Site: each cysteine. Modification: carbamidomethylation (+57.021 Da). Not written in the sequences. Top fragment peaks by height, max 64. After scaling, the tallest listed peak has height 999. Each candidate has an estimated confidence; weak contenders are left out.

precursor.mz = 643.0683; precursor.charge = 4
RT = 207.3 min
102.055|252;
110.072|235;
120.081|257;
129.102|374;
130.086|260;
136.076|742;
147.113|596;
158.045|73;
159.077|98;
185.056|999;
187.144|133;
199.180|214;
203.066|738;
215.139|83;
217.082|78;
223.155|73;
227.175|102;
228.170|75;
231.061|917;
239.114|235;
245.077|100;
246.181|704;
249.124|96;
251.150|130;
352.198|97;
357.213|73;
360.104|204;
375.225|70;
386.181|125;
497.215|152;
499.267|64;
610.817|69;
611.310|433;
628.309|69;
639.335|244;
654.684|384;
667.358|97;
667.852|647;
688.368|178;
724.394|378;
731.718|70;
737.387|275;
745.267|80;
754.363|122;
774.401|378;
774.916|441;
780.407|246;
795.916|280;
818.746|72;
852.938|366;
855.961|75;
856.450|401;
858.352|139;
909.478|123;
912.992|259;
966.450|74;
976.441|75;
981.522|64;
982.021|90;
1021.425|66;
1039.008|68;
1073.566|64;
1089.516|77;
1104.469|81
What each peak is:
immonium E 102.055
immonium H 110.072
immonium F 120.081
y1-H2O 129.102
y1-NH3 130.086
immonium Y 136.076
y1 147.113
int(TL-CO) 187.144
int(LI-CO) 199.180
a2 203.066
int(TL) 215.139
int(N[+0.9840]T) 217.082
int(HL-CO) 223.155
int(LI) 227.175
y2-H2O 228.170
b2 231.061
int(TH) 239.114
int(DE) 245.077
y2 246.181
int(FT) 249.124
int(HL) 251.150
int(THL) 352.198
y3-H2O 357.213
b3 360.104
y3 375.225
int(FTH) 386.181
int(FTHL) 499.267
y10++ 611.310
y5 639.335
y16+++ 654.684
y11++ 667.852
y17+++ 688.368
y12++ 724.394
y18+++ 737.387
y6 754.363
y13++ 774.916
y19+++ 780.407
y20+++ 818.746
y14++ 856.450
y15++ 912.992
y8 966.450
y16++ 981.522
y16++ M+1 982.021
b8 1021.425
b18-NH3++ 1089.516
b9-H2O 1104.469
Best candidate: DDEFTHLYTLIVRPDN[+0.9840]TYEVK
Assignment confidence: 0.99
Mods: deamidation on N16
Calculated mass: 2568.2384 Da
Precursor mass error: +2.2 ppm
Bonds covered: 17 of 20
Protein match: Calreticulin (CALR, P27797)
Protein's organism: Homo sapiens
Precursor neutral mass: 2568.244 Da
Stretches of unproven order: V12-R13, P14-D15, T17-Y18

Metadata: Organism(s): Homo sapiens. Sample details: material: colorectal tissue, microdissected cells (FFPE); clinical group: adenoma. Cleavage enzyme: trypsin. The data were collected using HCD fragmentation.